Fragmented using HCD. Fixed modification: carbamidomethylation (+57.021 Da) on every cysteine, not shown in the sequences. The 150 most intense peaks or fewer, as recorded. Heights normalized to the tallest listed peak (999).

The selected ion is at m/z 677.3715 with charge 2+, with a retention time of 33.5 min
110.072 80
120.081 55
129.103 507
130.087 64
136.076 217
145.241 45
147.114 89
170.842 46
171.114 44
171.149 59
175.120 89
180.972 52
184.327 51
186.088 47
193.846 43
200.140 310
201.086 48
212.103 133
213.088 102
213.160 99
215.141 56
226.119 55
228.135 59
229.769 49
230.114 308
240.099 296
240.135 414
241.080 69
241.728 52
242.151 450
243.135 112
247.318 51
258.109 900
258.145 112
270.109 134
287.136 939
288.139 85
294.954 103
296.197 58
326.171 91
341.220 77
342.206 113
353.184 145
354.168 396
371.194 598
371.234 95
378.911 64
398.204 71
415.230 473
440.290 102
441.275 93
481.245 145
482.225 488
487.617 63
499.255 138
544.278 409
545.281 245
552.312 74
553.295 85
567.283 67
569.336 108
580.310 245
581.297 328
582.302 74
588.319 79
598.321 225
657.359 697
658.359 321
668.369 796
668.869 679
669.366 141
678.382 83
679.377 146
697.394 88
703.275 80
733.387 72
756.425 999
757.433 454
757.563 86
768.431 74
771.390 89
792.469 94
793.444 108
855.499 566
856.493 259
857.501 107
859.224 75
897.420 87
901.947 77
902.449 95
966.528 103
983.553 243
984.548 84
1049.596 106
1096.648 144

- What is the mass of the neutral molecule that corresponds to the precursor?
  With 1.00728 as the proton mass, (m/z − 1.00728) × 2 = 1352.728 Da.

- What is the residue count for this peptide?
  A total of 12 residues.

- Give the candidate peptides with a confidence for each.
  #1 QEIQVVLEKPNG, probability 99%

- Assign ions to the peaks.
  287.136 y3 | 415.230 y4 | 544.278 y5 | 657.359 y6 | 756.425 y7 | 855.499 y8 | 983.553 y9 | 1096.648 y10 | 258.109 b2 | 371.194 b3 | 499.255 b4 | 598.321 b5 | 697.394 b6 | 270.109 y3-NH3 | 398.204 y4-NH3 | 966.528 y9-NH3 | 240.099 b2-H2O | 241.080 b2-NH3 | 353.184 b3-H2O | 354.168 b3-NH3 | 481.245 b4-H2O | 482.225 b4-NH3 | 580.310 b5-H2O | 581.297 b5-NH3 | 679.377 b6-H2O | 792.469 b7-H2O | 793.444 b7-NH3 | 1049.596 b9-H2O | 230.114 a2 | 668.369 precursor-H2O²⁺ | 200.140 internal QV-CO | 212.103 internal PN | 213.160 internal VL | 215.141 internal EI-CO | 228.135 internal QV | 240.135 internal EK-H2O | 242.151 internal IQ | 243.135 internal EI | 258.145 internal EK | 341.220 internal IQV | 342.206 internal VLE | 440.290 internal IQVV | 441.275 internal VVLE | 288.139 y3 M+1 | 545.281 y5 M+1 | 582.302 b5-NH3 M+1 | 658.359 y6 M+1 | 668.869 precursor-H2O²⁺ M+1 | 669.366 precursor-H2O²⁺ M+2 | 757.433 y7 M+1 | 984.548 y9 M+1